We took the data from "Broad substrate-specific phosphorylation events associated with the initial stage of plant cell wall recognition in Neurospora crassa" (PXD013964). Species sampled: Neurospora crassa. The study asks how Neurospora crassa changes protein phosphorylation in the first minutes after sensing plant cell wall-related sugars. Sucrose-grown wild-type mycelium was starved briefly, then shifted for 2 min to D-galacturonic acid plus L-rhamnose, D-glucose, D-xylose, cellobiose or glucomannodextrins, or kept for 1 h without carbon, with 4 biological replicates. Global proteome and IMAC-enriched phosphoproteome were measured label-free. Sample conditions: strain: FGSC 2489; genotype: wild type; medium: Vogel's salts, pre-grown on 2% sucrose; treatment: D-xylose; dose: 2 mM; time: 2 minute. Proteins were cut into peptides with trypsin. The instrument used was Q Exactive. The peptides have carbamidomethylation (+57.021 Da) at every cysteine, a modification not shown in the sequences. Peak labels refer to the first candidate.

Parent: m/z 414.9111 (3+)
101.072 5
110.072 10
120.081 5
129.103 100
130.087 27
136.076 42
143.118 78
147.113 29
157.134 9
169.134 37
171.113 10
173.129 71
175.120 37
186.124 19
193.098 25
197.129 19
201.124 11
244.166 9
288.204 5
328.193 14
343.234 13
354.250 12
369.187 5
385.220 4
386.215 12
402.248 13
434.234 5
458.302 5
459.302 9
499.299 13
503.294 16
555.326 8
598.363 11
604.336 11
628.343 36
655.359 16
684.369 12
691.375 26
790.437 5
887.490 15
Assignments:
175.120 → y1
288.204 → y2
402.248 → y3
503.294 → y4
604.336 → y5
691.375 → y6
790.437 → y7
887.490 → y8
171.113 → b2
385.220 → y3-NH3
499.299 → y9-H2O^2
143.118 → a2
Candidate: GLGKPVSTTNLR (99%)
Mods: none
Calculated monoisotopic mass: 1241.7092 Da
Cleavages seen: 9 of 11
Source protein: Peptidase S59 domain-containing protein (NCU04784, Q7S6Q1)
Residues whose order the peaks leave open: G1-L2, G3-K4